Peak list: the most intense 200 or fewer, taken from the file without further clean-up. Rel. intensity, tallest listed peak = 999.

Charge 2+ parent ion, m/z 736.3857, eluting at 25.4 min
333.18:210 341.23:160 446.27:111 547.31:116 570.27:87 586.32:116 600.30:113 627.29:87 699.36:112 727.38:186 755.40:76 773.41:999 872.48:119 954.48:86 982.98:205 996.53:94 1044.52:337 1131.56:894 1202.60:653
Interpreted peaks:
| m/z | ion |
|---|---|
| 333.18 | y3 +EGK |
| 446.27 | y4 +I |
| 547.31 | y5 +T |
| 773.41 | y7 +PE |
| 872.48 | y8 +V |
| 1044.52 | y10 +GD |
| 1131.56 | y11 +S |
| 1202.60 | y12 +A |
| 341.23 | b3 +RIA |
| 600.30 | b6 +SGD |
| 755.40 | y7-H2O |
| 727.38 | prec-H2O²⁺ |
ID: RIASGDVPETIEGK, 90%
Modified residues: none | Monoisotopic mass: 1470.7678 Da | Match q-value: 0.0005 | Specificity: one end was not made by the enzyme | Stretches of unproven order: R1-I2, G5-D6, P8-E9, E12-K14

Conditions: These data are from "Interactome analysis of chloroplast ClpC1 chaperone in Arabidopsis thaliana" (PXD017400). Sampled organism(s): Arabidopsis thaliana. Sample conditions: material: rosette leaf, StrepTactin affinity eluate. Proteolytic enzyme: trypsin. Analysis was carried out on Q Exactive.